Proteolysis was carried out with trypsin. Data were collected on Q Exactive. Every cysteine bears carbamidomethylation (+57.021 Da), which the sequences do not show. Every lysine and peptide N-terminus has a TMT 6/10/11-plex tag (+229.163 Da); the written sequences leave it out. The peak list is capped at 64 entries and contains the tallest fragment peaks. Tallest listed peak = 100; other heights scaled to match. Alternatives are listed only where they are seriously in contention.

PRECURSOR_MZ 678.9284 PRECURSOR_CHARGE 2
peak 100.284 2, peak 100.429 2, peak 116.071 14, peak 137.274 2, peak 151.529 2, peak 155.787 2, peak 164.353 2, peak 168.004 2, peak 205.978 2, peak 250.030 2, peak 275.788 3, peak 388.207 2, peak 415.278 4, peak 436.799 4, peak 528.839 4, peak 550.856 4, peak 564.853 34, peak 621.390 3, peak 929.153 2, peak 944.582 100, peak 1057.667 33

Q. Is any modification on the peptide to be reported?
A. No, nothing to report.

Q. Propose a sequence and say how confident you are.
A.
#1 KLEDIALP [98%]

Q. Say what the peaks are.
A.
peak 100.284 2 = unknown, peak 100.429 2 = unknown, peak 116.071 14 = y1, peak 137.274 2 = unknown, peak 151.529 2 = unknown, peak 155.787 2 = unknown, peak 164.353 2 = unknown, peak 168.004 2 = unknown, peak 205.978 2 = unknown, peak 250.030 2 = unknown, peak 275.788 3 = unknown, peak 388.207 2 = unknown, peak 415.278 4 = unknown, peak 436.799 4 = unknown, peak 528.839 4 = unknown, peak 550.856 4 = unknown, peak 564.853 34 = b6^2, peak 621.390 3 = unknown, peak 929.153 2 = unknown, peak 944.582 100 = b4, peak 1057.667 33 = b5

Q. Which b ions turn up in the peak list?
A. b4, b5 and b6.

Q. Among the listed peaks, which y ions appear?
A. y1.

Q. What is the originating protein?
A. Syntaxin-binding protein 2 (STXBP2, Q15833), residues 586 to 593.

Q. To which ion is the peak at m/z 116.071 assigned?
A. For m/z 116.071, the assignment is y1: the last residue (P), charge 1+.